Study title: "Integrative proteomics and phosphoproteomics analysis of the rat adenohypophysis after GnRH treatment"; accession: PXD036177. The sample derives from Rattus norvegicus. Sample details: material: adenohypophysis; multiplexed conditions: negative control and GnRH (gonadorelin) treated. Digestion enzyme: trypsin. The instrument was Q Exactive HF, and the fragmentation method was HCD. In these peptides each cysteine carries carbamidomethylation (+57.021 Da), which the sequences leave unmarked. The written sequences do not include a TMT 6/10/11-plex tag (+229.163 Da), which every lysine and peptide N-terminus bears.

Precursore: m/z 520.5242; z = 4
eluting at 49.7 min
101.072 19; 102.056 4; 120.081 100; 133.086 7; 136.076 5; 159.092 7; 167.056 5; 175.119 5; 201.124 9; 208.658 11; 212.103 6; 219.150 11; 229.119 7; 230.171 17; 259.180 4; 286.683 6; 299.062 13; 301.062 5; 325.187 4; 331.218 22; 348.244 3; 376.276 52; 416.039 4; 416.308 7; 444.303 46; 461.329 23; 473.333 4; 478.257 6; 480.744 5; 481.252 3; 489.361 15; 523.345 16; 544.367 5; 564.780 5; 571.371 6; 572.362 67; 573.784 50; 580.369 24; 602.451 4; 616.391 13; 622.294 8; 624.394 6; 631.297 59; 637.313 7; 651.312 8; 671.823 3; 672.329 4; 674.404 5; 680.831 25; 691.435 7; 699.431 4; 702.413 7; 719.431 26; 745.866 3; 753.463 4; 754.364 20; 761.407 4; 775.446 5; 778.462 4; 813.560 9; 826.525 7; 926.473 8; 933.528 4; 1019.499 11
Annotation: no ion series assigned
Putative IDs: unassigned
Neutral mass: 2078.068 Da